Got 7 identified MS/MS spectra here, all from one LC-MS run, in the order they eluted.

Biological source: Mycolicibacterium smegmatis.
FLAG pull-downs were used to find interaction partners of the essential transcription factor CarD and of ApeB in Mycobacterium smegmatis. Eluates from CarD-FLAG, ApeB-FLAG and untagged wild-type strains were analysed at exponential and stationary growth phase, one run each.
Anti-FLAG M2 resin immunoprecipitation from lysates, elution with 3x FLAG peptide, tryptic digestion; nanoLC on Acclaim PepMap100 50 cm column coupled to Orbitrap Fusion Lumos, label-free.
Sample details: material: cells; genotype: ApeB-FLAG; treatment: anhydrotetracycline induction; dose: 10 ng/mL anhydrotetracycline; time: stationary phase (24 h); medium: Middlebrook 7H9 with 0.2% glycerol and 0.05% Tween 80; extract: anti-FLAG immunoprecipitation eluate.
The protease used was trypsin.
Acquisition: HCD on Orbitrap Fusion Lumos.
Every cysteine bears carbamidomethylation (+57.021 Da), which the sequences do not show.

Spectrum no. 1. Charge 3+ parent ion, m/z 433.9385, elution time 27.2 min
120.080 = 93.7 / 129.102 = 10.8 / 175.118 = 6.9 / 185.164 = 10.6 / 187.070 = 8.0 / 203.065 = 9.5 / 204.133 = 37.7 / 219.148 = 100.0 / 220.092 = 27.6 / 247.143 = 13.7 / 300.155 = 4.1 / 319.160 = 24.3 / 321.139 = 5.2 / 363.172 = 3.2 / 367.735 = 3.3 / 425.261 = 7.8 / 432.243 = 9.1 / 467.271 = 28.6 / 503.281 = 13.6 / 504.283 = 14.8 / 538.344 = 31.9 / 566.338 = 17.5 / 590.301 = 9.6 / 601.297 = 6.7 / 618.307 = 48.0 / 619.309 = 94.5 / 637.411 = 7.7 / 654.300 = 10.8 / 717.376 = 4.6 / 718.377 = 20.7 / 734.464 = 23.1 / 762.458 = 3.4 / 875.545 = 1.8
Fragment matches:
- y1 +R, 175.118
- y3 +HL, 425.261
- y4 +L, 538.344
- y5 +V, 637.411
- y6 +P, 734.464
- y6 2+, 367.735
- b4, 467.271
- b5 +V, 566.338
- b7 +PV, 762.458
- b8 +L, 875.545
Candidate: RPVNVPVLHLR
Match probability: 99%
Other contenders: -
Modified residues: none | Theoretical neutral mass: 1298.7935 Da

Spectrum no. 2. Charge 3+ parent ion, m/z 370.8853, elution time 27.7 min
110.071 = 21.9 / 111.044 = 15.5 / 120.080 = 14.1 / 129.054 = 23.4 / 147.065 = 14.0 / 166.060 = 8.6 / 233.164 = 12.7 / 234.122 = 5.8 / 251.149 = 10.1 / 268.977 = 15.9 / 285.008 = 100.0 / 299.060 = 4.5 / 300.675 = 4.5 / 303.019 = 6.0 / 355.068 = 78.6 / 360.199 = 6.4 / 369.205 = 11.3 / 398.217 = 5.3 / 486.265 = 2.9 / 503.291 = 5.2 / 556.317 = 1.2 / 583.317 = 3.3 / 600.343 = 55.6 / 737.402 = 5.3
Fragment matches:
- y4, 503.291
- y5 +P, 600.343
- y5 2+, 300.675
- y6 +H, 737.402
- y6 2+, 369.205
- y4-NH3, 486.265
- y5-NH3, 583.317
- y6-H2O 2+, 360.199
- a2, 233.164
- internal-FIH, 398.217
- Imm-H, 110.071
- Imm-F, 120.080
Candidate: LFIHPNTLR
Match probability: 90%
Other contenders: -
Modified residues: none | Theoretical neutral mass: 1109.6346 Da

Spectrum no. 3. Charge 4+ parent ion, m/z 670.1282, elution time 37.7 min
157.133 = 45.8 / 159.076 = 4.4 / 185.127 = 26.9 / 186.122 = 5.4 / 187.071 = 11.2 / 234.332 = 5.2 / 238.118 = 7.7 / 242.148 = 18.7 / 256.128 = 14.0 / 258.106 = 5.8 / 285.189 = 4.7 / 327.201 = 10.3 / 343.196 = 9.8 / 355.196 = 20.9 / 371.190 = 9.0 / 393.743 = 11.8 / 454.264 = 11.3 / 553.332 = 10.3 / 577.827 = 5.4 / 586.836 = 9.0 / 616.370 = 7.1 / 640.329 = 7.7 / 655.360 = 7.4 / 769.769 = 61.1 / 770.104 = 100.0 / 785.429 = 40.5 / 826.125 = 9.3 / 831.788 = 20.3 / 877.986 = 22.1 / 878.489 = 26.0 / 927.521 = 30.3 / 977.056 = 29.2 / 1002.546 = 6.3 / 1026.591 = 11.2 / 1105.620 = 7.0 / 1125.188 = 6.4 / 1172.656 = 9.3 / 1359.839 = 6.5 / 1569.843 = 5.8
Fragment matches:
- y7, 616.370
- y9 2+ +GL, 393.743
- y11 +TD, 1002.546
- y13 +GL, 1172.656
- y13 2+, 586.836
- y18, 1569.843
- y18 2+, 785.429
- y20 2+ +GK, 877.986
- y21 2+ +V, 927.521
- y22 2+ +V, 977.056
- y23 2+ +V, 1026.591
- y25 2+ +SA, 1105.620
- y26 3+ +P, 769.769
- y28 3+ +GE, 831.788
- b2 +AL, 185.127
- b3 +G, 242.148
- b4 +E, 371.190
- y13-H2O 2+, 577.827
- a2, 157.133
- a4, 343.196
- internal-SA, 159.076
- internal-GK, 186.122
- internal-GE, 187.071
- internal-PSA-H2O, 238.118
- internal-PSA, 256.128
- internal-VGK, 285.189
- internal-PSAV, 355.196
- internal-PSAVV, 454.264
- internal-PSAVVV, 553.332
- y26 3+ 13C, 770.104
- y20 2+ 13C, 878.489
Candidate: ALGEPSAVVVGKPGTAAGLTDGLKAAGAAK
Match probability: 90%
Other contenders: -
Modified residues: none | Theoretical neutral mass: 2676.4810 Da

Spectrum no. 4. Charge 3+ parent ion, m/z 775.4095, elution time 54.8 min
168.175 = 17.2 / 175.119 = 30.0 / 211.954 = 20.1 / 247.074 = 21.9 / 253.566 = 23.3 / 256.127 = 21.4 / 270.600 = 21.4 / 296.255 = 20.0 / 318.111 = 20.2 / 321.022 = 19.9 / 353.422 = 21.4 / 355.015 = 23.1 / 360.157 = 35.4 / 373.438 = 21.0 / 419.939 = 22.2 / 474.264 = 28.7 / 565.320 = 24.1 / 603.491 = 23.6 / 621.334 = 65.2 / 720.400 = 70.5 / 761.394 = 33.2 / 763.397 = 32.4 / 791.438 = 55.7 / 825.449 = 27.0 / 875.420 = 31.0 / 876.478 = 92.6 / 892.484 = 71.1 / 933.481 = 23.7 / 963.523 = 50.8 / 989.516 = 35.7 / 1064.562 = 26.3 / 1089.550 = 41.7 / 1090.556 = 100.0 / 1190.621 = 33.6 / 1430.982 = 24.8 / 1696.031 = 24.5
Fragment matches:
- y1 +R, 175.119
- y4 +LAD, 474.264
- y5 +F, 621.334
- y6 +V, 720.400
- y7 +A, 791.438
- y8 +T, 892.484
- y9 +A, 963.523
- y10 +T, 1064.562
- b7, 763.397
- b8 +L, 876.478
- y21-H2O 2+, 1089.550
Candidate: KLAETGYLPDTATATAVFLADR
Match probability: 90%
Other contenders: -
Modified residues: none | Theoretical neutral mass: 2323.2060 Da

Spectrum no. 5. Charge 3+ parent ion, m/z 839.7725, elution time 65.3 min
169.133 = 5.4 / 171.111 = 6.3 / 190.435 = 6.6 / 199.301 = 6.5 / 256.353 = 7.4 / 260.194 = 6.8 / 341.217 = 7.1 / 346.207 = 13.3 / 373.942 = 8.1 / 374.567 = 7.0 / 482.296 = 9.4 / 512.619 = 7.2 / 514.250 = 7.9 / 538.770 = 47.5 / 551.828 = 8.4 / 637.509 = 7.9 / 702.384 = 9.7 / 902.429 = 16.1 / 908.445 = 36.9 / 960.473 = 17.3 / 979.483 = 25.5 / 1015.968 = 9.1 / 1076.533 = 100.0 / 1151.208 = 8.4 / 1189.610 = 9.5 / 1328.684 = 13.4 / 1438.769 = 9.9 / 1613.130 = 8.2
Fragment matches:
- y4, 346.207
- y10, 908.445
- y11 +A, 979.483
- y12 +P, 1076.533
- y12 2+, 538.770
- y13 +L, 1189.610
- b2 +GL, 171.111
- b9, 960.473
- b13, 1328.684
- internal-PTGIL, 482.296
Candidate: GLTQFDANLPTGILPAGGAFTEAGAK
Match probability: 90%
Other contenders: -
Modified residues: none | Theoretical neutral mass: 2516.2911 Da

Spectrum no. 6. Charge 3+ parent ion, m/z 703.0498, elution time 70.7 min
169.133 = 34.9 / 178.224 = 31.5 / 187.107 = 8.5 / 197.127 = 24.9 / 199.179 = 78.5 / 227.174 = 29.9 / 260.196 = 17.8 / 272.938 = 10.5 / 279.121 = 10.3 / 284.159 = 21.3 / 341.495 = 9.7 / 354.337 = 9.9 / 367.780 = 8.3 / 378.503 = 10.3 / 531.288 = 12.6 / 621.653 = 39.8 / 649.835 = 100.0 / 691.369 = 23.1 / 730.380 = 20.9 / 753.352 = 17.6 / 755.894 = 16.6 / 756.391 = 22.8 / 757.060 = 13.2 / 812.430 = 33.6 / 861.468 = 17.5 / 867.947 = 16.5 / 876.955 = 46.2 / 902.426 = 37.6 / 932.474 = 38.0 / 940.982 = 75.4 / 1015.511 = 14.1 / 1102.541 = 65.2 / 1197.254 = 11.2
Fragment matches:
- y2 +IK, 260.196
- y12 2+, 691.369
- y13 2+ +E, 755.894
- y14 2+ +L, 812.430
- y15 2+ +E, 876.955
- y16 2+ +Q, 940.982
- b2 +II, 227.174
- y15-H2O 2+, 867.947
- y16-NH3 2+, 932.474
- a2, 199.179
- y13 2+ 13C, 756.391
Candidate: IIQELESFFRGAGWNVIK
Match probability: 90%
Other contenders: -
Modified residues: none | Theoretical neutral mass: 2106.1262 Da

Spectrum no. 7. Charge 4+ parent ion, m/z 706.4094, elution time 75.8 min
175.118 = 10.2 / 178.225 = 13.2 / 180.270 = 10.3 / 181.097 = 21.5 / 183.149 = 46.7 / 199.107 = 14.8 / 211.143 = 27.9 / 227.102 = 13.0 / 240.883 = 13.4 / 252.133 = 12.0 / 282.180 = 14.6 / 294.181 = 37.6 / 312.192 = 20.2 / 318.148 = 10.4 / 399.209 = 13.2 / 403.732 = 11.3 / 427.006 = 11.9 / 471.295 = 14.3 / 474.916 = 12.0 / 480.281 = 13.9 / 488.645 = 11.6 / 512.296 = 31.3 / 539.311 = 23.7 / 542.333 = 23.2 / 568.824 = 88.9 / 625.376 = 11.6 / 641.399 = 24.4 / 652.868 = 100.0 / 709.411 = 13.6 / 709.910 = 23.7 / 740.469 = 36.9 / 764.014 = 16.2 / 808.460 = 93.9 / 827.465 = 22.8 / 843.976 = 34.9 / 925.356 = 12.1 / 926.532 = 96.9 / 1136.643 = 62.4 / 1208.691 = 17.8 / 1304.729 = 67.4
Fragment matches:
- y1 +R, 175.118
- y3 +HS, 399.209
- y4 +L, 512.296
- y5 +L, 625.376
- y10, 1136.643
- y10 2+, 568.824
- y12 +PA, 1304.729
- y12 2+, 652.868
- y13 2+ +L, 709.411
- y15 2+ +PT, 808.460
- y15 3+, 539.311
- y16 2+ +A, 843.976
- b6, 641.399
- b7 +V, 740.469
- b9 +GE, 926.532
- internal-PT-H2O, 181.097
- internal-PI-CO, 183.149
- internal-PT, 199.107
- internal-PI, 211.143
- internal-EP, 227.102
- internal-PIA, 282.180
- internal-PTL-H2O, 294.181
- internal-PTL, 312.192
- internal-PIFI, 471.295
- internal-PIAPT, 480.281
- internal-PIFIA, 542.333
Candidate: VPIFIAVGEPIAPTLPAPELTALLHSR
Match probability: 90%
Other contenders: -
Modified residues: none | Theoretical neutral mass: 2821.6106 Da